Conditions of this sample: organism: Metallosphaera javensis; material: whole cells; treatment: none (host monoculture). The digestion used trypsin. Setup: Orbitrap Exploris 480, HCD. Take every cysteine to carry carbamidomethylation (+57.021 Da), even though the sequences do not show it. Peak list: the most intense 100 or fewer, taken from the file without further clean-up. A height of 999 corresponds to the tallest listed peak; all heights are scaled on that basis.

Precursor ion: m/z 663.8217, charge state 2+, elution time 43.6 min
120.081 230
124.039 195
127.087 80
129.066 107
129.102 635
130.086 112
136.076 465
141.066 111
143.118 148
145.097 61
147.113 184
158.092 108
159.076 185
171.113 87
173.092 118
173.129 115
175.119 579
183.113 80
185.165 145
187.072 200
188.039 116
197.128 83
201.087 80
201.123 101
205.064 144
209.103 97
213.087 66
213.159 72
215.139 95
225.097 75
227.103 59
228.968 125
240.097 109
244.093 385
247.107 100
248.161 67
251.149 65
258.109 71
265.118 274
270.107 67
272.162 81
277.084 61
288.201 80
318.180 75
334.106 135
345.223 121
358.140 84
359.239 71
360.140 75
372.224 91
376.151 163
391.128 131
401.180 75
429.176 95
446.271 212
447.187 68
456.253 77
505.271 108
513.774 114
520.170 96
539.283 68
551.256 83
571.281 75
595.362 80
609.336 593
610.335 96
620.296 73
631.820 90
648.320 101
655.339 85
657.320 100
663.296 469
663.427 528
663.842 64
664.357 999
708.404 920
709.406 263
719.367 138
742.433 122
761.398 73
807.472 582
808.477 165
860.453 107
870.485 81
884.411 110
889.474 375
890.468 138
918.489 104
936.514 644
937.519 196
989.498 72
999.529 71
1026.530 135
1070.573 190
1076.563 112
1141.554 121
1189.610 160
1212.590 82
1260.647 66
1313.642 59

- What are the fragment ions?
  y1 +R 175.12 | y2 +L 288.20 | y3 +G 345.22 | y4 +T 446.27 | y5 +Y 609.34 | y6 +V 708.40 | y7 +V 807.47 | y8 +E 936.51 | b2 +DA 187.07 | b3 +G 244.09 | b4 +M(+15.99) 391.13 | b5 +E 520.17 | y1-NH3 158.09 | a2 159.08 | parent-CH4SO(2+) 631.82 | int TGL 272.16 | int GM(+15.99)E 334.11 | int M(+15.99)EV-H2O 358.14 | int M(+15.99)EV 376.15 | immonium Y 136.08 | y5 13C 610.34 | y6 13C 709.41 | y7 13C 808.48 | y8 13C 937.52

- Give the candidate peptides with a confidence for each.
  DAGM(+15.99)EVVYTGLR
Confidence in the match: 0.99